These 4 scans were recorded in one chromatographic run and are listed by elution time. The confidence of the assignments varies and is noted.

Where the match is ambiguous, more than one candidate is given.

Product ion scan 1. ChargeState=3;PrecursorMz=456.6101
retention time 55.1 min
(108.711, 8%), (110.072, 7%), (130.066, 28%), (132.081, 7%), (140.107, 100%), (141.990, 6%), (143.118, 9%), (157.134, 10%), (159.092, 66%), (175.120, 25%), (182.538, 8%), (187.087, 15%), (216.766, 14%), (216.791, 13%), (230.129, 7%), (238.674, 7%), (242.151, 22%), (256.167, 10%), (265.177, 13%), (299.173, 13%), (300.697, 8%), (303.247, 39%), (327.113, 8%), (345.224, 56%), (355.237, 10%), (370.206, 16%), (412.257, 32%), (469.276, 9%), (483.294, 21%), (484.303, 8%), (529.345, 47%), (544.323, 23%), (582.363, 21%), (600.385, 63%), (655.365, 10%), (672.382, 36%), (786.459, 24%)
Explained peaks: 175.12 y1 +R, 345.22 y3 +GI, 529.35 y4 +K(prop), 265.18 y4^2+, 600.39 y5 +A, 300.70 y5^2+, 786.46 y6 +W, 412.26 b3 +LNK(prop), 483.29 b4 +A, 242.15 b4^2+, 582.36 b5 +V, 256.17 int(K(prop)A), 299.17 int(NK(prop)), 355.24 int(K(prop)AV), 370.21 int(NK(prop)A), 469.28 int(NK(prop)AV), 159.09 imm. W
Possible identities:
* LNK(prop)AVWAK(prop)GIR	probable
Theoretical neutral mass: 1366.8085 Da; Error: -0.0 ppm; Matched intensity: 56%; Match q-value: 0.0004; Source protein: Large ribosomal subunit protein eL31 (RPL31, P62899); Residues: 68-78

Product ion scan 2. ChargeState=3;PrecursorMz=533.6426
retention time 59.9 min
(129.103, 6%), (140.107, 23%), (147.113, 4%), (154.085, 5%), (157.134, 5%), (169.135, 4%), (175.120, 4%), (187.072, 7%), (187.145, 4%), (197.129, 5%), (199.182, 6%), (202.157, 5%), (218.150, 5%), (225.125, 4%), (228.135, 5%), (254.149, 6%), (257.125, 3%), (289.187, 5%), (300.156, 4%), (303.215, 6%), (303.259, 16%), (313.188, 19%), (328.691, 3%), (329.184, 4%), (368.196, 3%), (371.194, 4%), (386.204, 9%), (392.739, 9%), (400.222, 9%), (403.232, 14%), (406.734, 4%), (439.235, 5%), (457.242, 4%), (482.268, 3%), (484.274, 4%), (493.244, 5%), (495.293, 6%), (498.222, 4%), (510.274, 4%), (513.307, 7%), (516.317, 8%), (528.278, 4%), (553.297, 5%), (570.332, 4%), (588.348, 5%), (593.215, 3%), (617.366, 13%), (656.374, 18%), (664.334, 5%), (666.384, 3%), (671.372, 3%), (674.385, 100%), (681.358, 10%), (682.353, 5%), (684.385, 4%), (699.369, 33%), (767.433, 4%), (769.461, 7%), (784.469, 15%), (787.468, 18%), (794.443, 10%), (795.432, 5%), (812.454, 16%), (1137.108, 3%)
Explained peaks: 147.11 y1 +K, 218.15 y2 +A, 289.19 y3 +A, 403.23 y4 +N, 516.32 y5 +L, 617.37 y6 +T, 674.39 y7 +G, 787.47 y8 +I, 313.19 b2 +(prop)-KQ, 400.22 b3 +S, 513.31 b4 +L, 570.33 b5 +G, 699.37 b6 +E, 812.45 b7 +L, 406.73 b7^2+, 129.10 y1-18, 386.20 y4-17, 656.37 y7-18, 328.69 y7-18^2+, 329.18 y7-17^2+, 769.46 y8-18, 495.29 b4-18, 553.30 b5-17, 681.36 b6-18, 682.35 b6-17, 794.44 b7-18, 795.43 b7-17, 157.13 a1, 671.37 a6, 187.07 int(GE), 228.14 int(LN), 257.13 int(NAA), 300.16 int(LGE)
Possible identities:
* (prop)-KQSLGELIGTLNAAK	uncertain
* K(prop)QSLGELIGTLNAAK	outside chance
Source protein: Triosephosphate isomerase (TPI1, P60174); Residues: 19-33

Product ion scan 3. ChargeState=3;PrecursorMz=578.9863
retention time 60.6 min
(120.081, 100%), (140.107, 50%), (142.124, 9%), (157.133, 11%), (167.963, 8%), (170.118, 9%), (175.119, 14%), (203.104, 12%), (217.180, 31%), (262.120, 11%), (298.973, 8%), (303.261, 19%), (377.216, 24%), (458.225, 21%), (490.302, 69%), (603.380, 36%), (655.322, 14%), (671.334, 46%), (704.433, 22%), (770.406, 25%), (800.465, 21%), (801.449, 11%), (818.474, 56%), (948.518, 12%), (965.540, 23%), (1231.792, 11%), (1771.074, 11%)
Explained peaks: 175.12 y1 +R, 377.22 y3 +TT, 490.30 y4 +L, 603.38 y5 +I, 704.43 y6 +T, 818.47 y7 +N, 965.54 y8 +F, 458.23 b4, 671.33 b6 +VN, 770.41 b7 +V, 800.47 y7-18, 801.45 y7-17, 948.52 y8-17, 157.13 a1, 203.10 int(TT), 262.12 int(FN), 120.08 imm. F
Possible identities:
* (prop)-KGTDVNVFNTILTTR	favoured
* K(prop)GTDVNVFNTILTTR	outside chance
Source protein: Annexin A1 (ANXA1, P04083); Residues: 214-228

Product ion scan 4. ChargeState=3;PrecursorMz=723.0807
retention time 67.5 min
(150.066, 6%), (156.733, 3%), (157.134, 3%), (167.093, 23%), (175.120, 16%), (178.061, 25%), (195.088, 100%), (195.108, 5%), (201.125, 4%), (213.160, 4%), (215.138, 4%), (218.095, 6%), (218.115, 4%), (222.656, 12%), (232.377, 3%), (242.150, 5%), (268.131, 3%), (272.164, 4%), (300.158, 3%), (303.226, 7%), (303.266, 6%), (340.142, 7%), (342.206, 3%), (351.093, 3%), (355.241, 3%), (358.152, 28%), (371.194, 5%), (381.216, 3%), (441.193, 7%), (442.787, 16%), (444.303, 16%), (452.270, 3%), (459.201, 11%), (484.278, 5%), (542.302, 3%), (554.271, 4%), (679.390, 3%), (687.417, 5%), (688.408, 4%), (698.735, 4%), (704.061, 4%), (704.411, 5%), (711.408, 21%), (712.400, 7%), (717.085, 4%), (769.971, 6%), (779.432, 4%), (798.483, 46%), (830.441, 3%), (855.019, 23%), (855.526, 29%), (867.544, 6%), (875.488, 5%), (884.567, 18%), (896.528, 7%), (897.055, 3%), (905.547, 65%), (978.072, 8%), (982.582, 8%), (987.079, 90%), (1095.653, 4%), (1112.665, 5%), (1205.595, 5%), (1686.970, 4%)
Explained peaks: 175.12 y1 +R, 444.30 y3 +RI, 222.66 y3^2+, 884.57 y7, 442.79 y7^2+, 1112.67 y9 +ID, 769.97 y12^2+ +K(prop)EI, 798.48 y13^2+ +G, 855.02 y14^2+ +I, 905.55 y15^2+ +T, 987.08 y16^2+ +Y, 195.09 b2 +GH, 358.15 b3 +Y, 459.20 b4 +T, 542.30 y4-17, 867.54 y7-17, 982.58 y8-17, 1095.65 y9-17, 896.53 y15-18^2+, 978.07 y16-18^2+, 340.14 b3-18, 441.19 b4-18, 554.27 b5-18, 167.09 a2, 717.09 precursor-18^3+, 213.16 int(LV), 215.14 int(TI), 242.15 int(GK(prop)), 342.21 int(IID), 371.19 int(GK(prop)E), 484.28 int(IGK(prop)E), 855.53 y14^2+ 13C
Possible identities:
* GHYTIGK(prop)EIIDLVLDRIR	probable
Theoretical neutral mass: 2166.2161 Da; Error: +1.9 ppm; Matched intensity: 78%; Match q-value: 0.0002

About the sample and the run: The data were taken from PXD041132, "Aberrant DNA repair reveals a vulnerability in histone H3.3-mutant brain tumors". Species of origin: Homo sapiens. Conditions of this sample: run type: blank. The proteins were cleaved with trypsin. These are HCD spectra acquired on Q Exactive HF.